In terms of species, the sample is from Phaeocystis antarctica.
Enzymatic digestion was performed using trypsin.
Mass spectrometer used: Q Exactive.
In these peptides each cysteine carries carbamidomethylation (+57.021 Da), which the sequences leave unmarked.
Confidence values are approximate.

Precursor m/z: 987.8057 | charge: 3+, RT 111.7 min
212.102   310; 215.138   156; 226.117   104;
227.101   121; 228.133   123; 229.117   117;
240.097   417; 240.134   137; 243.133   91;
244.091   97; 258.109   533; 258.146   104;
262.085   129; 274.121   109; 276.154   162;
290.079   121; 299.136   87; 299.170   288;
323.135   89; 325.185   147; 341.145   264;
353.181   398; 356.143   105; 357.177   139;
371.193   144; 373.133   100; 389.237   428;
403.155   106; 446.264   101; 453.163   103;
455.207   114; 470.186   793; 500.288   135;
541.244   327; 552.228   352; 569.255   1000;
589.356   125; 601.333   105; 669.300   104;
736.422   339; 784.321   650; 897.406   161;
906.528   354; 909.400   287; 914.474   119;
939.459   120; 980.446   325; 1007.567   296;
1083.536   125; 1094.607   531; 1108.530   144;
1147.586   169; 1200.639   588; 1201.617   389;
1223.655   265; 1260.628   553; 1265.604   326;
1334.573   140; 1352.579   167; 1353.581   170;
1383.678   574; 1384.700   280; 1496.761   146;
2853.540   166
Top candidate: NPEEVPWGAEGADIICESTGIFTVIEK
Confidence: almost certain
Modifications: only the fixed ones
Calculated monoisotopic mass: 2960.4114 Da
Mass error: -5.4 ppm
Intensity explained: 61%
Bonds covered: 17 of 26
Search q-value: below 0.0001
Protein match: Glyceraldehyde-3-phosphate dehydrogenase (PANT1444_LOCUS10261, A0A7S0ELY2)
Protein positions: 83-109
Taxon: Phaeocystis antarctica
Order not shown by the fragments: N1-P2, P6-G8, E10-D13, G20-I21, T23-V24, E26-K27
Fragment assignments: 212.102 b2+ | 215.138 internal IE-CO | 227.101 internal PE | 229.117 internal EV | 240.097 internal GAE-H2O | 243.133 internal IE | 244.091 internal GAD | 258.109 internal GAE | 258.146 y2-H2O+ | 262.085 internal CE-CO | 274.121 internal IC | 276.154 y2+ | 290.079 internal CE | 323.135 b3-H2O+ | 341.145 b3+ | 356.143 internal PEE | 357.177 internal GADI | 373.133 internal EGAD | 389.237 y3+ | 453.163 b4-NH3+ | 470.186 b4+ | 552.228 b5-NH3+ | 569.255 b5+ | 589.356 y5+ | 736.422 y6+ | 906.528 y8+ | 909.400 b8+ | 980.446 b9+ | 1007.567 y9+ | 1094.607 y10+ | 1223.655 y11+ | 1334.573 b13-H2O+ | 1352.579 b13+ | 1353.581 b13+ isotope | 1383.678 y12+ | 1496.761 y13+